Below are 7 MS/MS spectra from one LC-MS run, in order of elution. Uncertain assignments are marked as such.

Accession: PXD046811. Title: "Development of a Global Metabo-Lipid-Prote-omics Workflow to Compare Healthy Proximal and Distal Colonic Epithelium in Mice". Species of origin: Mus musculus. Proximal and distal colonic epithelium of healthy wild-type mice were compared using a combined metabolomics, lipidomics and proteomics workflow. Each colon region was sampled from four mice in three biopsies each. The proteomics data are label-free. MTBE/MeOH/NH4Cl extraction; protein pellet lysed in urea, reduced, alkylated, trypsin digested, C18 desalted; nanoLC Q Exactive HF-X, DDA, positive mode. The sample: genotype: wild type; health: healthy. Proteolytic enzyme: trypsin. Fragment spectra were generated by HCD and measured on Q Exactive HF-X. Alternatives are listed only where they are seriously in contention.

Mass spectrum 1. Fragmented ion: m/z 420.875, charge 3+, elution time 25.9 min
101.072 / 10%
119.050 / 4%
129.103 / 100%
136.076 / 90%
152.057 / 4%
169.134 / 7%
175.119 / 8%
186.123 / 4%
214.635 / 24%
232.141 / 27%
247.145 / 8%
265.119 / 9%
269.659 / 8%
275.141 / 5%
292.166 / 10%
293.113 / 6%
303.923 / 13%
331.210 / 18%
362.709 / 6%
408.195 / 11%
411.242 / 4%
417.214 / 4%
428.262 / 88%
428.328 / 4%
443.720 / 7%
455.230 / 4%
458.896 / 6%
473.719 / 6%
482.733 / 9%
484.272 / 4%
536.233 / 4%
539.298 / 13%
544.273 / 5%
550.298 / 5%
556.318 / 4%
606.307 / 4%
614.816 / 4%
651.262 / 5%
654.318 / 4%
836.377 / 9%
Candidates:
* C(+57.02)KNNRC(+57.02)VPGR (0.45)
* C(+57.02)KNNRC(+57.02)PVGR (0.25)
These differ by one swap of neighbours.
Measured neutral mass: 1259.603 Da
Assigned peaks, taking the likeliest candidate: 175.12 = y1, 214.64 = y4^2+, 232.14 = y2, 411.24 = y4-NH3, 428.26 = y4

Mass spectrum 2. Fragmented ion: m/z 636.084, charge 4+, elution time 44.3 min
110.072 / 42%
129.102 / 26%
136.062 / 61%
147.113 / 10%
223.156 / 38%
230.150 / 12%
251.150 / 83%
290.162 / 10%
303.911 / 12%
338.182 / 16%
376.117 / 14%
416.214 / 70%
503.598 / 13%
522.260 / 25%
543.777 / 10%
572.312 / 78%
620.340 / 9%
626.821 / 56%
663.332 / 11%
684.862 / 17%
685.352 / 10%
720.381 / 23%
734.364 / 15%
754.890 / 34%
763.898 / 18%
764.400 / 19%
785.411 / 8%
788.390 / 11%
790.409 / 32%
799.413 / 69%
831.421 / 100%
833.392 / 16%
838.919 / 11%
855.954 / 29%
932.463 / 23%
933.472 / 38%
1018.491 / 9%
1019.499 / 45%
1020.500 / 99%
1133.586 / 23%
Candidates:
* KRPETKPSSDLEASALPAQETASK (0.90)
Molecular formula: C107H181N31O40
Intensity explained: 39%
Cleavages seen: 9 of 23
Measured neutral mass: 2540.307 Da
Assigned peaks: 129.10 = y1-H2O, 147.11 = y1, 416.21 = y8^2+, 620.34 = b11^2+, 663.33 = y6, 684.86 = b12^2+, 720.38 = b13^2+, 734.36 = y7, 754.89 = b14-H2O^2+, 763.90 = b14^2+, 764.40 = b14^2+ isotope, 790.41 = b15-H2O^2+, 799.41 = b15^2+, 831.42 = y8, 855.95 = b16^2+

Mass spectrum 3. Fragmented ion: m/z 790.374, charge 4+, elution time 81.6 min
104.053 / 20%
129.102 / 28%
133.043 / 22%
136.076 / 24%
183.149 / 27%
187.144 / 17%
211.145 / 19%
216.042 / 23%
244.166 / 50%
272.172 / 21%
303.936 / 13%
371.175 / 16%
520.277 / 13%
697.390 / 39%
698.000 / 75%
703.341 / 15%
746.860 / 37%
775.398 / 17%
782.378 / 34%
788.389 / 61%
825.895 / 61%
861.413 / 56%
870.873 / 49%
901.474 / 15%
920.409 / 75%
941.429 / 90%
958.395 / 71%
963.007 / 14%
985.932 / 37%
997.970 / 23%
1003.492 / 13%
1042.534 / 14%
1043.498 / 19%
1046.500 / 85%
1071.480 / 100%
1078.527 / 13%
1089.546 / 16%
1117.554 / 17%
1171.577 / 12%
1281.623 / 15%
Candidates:
* C(+57.02)NVSSLHTSHC(+57.02)LASGEVMVSTLGDLQGNGK (0.60)
Measured neutral mass: 3157.467 Da
Assigned peaks: 104.05 = Imm-M, 129.10 = y1-H2O, 133.04 = a1, 788.39 = y8, 870.87 = b16^2+, 901.47 = y9, 920.41 = b17^2+, 985.93 = b18^2+, 1089.55 = y11

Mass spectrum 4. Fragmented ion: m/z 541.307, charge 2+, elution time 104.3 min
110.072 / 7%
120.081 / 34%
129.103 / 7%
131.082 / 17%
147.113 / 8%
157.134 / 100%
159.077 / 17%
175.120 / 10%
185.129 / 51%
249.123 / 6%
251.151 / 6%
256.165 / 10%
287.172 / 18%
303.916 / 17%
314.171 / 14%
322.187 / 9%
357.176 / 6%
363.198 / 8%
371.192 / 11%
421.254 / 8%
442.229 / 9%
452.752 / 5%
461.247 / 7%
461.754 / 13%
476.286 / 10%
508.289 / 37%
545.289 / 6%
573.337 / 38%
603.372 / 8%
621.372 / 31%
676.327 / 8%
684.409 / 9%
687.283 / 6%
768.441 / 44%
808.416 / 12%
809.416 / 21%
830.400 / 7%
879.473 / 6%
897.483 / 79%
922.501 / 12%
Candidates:
* AIEFLSVFR (0.99)
Molecular formula: C52H80N12O13
Intensity explained: 58%
Cleavages seen: 7 of 8
Measured neutral mass: 1080.599 Da
Assigned peaks: 120.08 = Imm-F, 157.13 = a2, 175.12 = y1, 185.13 = b2, 314.17 = b3, 322.19 = y2, 421.25 = y3, 508.29 = y4, 621.37 = y5, 768.44 = y6, 879.47 = y7-H2O, 897.48 = y7

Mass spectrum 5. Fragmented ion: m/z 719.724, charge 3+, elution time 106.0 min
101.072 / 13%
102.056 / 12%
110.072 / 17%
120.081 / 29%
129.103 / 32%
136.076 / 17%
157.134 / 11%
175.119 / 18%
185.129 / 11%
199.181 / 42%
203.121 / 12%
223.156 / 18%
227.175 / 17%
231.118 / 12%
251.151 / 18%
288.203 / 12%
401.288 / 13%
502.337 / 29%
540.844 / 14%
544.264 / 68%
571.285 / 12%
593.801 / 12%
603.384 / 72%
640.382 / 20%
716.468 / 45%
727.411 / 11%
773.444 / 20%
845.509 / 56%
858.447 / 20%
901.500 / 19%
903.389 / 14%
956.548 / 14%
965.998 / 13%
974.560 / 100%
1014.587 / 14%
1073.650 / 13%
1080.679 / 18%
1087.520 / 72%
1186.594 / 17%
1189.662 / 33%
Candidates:
* LLC(+57.02)EKLEEQLQDLDVALK (0.60)
Measured neutral mass: 2156.150 Da
Assigned peaks: 101.07 = Imm-Q, 102.06 = Imm-E, 129.10 = y1-H2O, 199.18 = a2, 227.18 = b2, 773.44 = y7, 901.50 = y8, 966.00 = y16^2+, 1014.59 = y9

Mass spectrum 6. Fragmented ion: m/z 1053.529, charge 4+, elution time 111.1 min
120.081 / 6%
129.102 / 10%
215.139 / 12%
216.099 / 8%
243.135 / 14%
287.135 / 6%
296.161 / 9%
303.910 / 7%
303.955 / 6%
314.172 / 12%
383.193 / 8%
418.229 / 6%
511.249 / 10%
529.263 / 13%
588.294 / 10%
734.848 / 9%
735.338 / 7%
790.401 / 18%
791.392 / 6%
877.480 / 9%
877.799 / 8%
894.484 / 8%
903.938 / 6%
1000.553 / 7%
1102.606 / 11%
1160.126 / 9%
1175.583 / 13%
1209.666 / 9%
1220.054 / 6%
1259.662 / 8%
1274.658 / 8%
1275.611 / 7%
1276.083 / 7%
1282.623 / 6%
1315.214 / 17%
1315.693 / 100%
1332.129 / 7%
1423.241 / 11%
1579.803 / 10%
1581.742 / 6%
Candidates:
* TSWNIHQPGEGDVREEALSTGGLDLIFLPGLGFDKDGNR (0.60)
Measured neutral mass: 4210.087 Da
Assigned peaks: 120.08 = Imm-F, 511.25 = b9^2+, 588.29 = y11^2+, 1175.58 = y11, 1275.61 = b24^2+, 1332.13 = b25^2+

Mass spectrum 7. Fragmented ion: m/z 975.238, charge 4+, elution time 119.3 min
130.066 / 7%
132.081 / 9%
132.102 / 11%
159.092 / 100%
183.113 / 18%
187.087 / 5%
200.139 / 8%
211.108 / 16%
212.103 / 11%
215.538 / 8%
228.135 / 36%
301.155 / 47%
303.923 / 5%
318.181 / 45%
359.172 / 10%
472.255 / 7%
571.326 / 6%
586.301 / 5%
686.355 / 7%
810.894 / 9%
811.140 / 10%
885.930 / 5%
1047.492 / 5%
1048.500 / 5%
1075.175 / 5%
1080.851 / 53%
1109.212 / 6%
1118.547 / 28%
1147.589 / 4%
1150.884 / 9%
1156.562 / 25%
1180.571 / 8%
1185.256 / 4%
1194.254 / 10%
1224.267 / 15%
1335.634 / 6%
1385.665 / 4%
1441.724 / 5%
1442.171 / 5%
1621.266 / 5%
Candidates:
* LNPNFLVDFGKEPLGPALAHELRYPGGDC(+57.02)SSDIWI (0.60)
Measured neutral mass: 3896.923 Da
Assigned peaks: 132.10 = y1, 159.09 = Imm-W, 200.14 = a2, 211.11 = b2-NH3, 212.10 = int. NP, 228.14 = b2, 318.18 = y2, 359.17 = int. PNF, 472.26 = int. PNFL, 571.33 = int. PNFLV, 586.30 = b5, 686.36 = int. PNFLVD, 1156.56 = b32^3+, 1194.25 = b33^3+, 1224.27 = y33^3+